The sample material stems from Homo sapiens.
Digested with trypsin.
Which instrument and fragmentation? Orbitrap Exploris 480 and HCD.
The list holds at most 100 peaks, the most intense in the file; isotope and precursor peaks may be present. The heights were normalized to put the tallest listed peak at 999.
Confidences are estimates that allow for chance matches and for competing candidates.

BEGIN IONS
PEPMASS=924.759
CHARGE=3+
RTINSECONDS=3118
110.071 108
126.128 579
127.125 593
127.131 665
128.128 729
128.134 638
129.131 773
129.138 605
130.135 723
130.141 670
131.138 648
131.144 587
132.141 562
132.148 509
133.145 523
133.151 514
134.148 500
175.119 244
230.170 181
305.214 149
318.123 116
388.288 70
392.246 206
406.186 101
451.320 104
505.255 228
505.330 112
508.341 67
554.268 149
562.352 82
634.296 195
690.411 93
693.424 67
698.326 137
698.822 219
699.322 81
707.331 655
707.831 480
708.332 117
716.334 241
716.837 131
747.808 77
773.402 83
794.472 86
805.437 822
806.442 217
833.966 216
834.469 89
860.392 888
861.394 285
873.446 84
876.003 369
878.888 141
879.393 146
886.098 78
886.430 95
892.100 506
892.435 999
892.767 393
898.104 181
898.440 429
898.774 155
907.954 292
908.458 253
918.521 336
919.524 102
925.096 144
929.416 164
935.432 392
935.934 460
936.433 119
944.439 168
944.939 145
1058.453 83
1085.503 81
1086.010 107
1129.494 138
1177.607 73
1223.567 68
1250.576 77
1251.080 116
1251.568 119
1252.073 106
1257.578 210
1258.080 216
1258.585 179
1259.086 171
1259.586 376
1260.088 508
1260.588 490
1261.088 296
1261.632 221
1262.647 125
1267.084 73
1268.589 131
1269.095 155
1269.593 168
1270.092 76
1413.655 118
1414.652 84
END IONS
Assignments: 126.128 is reporter ion; 127.125 is reporter ion; 127.131 is reporter ion; 128.128 is reporter ion; 128.134 is reporter ion; 129.131 is reporter ion; 129.138 is reporter ion; 130.135 is reporter ion; 130.141 is reporter ion; 131.138 is reporter ion; 131.144 is reporter ion; 132.141 is reporter ion; 132.148 is reporter ion; 133.145 is reporter ion; 133.151 is reporter ion; 134.148 is reporter ion; 175.119 is y1; 305.214 is cleaved tag; 318.123 is y2-NH3; 392.246 is b1; 406.186 is y3; 505.255 is y4; 505.330 is b2; 562.352 is b3; 634.296 is y5; 690.411 is b4; 699.322 is int(PMDQRA); 707.331 is y12-H3PO4++; 707.831 is y12-H3PO4++ iso1; 708.332 is y12-H3PO4++ iso2; 747.808 is y12-NH3++; 773.402 is b11++; 805.437 is b5; 806.442 is b5 iso1; 860.392 is y7; 861.394 is y7 iso1; 873.446 is b13++; 878.888 is y15-H3PO4++; 879.393 is y15-H3PO4++ iso1; 892.100 is precursor-H3PO4+++; 892.435 is precursor-H3PO4+++ iso1; 892.767 is precursor-H3PO4+++ iso2; 907.954 is b14-H3PO4++; 908.458 is b14-H3PO4++ iso1; 918.521 is b6; 919.524 is b6 iso1; 929.416 is y8-H3PO4; 935.432 is y16-H3PO4++; 935.934 is y16-H3PO4++ iso1; 936.433 is y16-H3PO4++ iso2; 1058.453 is y9-H3PO4; 1129.494 is y10-H3PO4; 1261.632 is b9; 1413.655 is y12-H3PO4; 1414.652 is y12-H3PO4 iso1
Best hit: (+304.21)-SLGQDIPMDQRAES(+79.97)PEEVAC(+57.02)R
Conf.: very strong, 99%
Modifications: a TMTpro tag on the N-terminus, phosphorylation on S14 and carbamidomethylation on C20
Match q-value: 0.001
Protein: E3 ubiquitin-protein ligase HUWE1 (HUWE1, Q7Z6Z7)
Species: Homo sapiens
Measured neutral mass: 2771.255 Da